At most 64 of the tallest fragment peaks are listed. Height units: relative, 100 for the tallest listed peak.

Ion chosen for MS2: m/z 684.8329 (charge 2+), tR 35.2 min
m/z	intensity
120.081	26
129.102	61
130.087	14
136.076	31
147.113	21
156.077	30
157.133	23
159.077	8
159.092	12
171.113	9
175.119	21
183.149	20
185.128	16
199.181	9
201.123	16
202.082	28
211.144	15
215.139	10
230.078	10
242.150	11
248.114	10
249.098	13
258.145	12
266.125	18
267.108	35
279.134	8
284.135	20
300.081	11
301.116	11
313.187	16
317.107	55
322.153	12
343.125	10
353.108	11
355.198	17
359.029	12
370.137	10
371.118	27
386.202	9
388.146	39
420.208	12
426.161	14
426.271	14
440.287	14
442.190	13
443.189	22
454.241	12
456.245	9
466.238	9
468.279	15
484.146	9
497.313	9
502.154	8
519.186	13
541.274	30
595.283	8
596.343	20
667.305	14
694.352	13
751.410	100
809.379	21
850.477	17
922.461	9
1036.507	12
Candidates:
1) SNDAMVPISGIQH [secure]
Monoisotopic mass: 1367.6503 Da
Error: +0.7 ppm
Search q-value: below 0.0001
Protein match: Low-density lipoprotein receptor-related protein 2 (Lrp2, A2ARV4)
Order not fixed by the main ion series: S1-N2, P7-I8, G10-I11
Annotation:
120.081	26	none
129.102	61	none
130.087	14	none
136.076	31	none
147.113	21	none
156.077	30	y1
157.133	23	none
159.077	8	none
159.092	12	none
171.113	9	none
175.119	21	none
183.149	20	none
185.128	16	none
199.181	9	none
201.123	16	none
202.082	28	b2
211.144	15	none
215.139	10	none
230.078	10	none
242.150	11	none
248.114	10	none
249.098	13	none
258.145	12	internal ISG
266.125	18	y2-H2O
267.108	35	y2-NH3
279.134	8	none
284.135	20	y2
300.081	11	b3-NH3
301.116	11	internal NDA
313.187	16	none
317.107	55	b3
322.153	12	none
343.125	10	none
353.108	11	none
355.198	17	internal PISG
359.029	12	none
370.137	10	b4-H2O
371.118	27	b4-NH3
386.202	9	internal SGIQ
388.146	39	b4
420.208	12	none
426.161	14	none
426.271	14	none
440.287	14	none
442.190	13	none
443.189	22	none
454.241	12	y4
456.245	9	none
466.238	9	none
468.279	15	internal PISGI
484.146	9	none
497.313	9	none
502.154	8	none
519.186	13	b5
541.274	30	y5
595.283	8	none
596.343	20	internal PISGIQ
667.305	14	none
694.352	13	none
751.410	100	y7
809.379	21	none
850.477	17	y8
922.461	9	none
1036.507	12	none

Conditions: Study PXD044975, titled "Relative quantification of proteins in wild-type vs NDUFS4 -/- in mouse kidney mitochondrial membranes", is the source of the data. This one is from Mus musculus. The sample: material: kidney mitochondrial membranes; genotype: wild type; health: healthy; time: age 4-5 weeks. Proteins were digested with trypsin. Run on Q Exactive HF, fragmented with HCD.